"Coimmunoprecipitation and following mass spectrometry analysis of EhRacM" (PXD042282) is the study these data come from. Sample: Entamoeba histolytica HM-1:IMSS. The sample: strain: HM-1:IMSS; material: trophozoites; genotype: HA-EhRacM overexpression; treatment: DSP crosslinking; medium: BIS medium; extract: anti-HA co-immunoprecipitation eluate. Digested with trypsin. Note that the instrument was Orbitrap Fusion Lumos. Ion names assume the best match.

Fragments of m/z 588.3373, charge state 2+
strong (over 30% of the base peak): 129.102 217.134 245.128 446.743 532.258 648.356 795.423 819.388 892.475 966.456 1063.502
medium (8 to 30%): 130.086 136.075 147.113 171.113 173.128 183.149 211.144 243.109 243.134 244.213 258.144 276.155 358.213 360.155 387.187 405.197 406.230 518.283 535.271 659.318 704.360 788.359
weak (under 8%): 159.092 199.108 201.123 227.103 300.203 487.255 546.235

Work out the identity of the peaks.
m/z 129.102: y1-H2O
m/z 130.086: y1-NH3
m/z 147.113: y1
m/z 171.113: b2
m/z 201.123: y2-NH3
m/z 406.230: y4
m/z 446.743: y8 2+
m/z 487.255: int PFLE
m/z 535.271: y5
m/z 648.356: y6
m/z 795.423: y7
m/z 892.475: y8

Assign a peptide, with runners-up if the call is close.
LGIPFLETSAK
Confidence: 99%
Looks chimeric with: IPFDWLEEK (2+), giving b2 211.144, y2 276.155, b3 358.213, y3 405.197, y4 518.283, b5 659.318, y5 704.360, y6 819.388, y7 966.456, y8 1063.502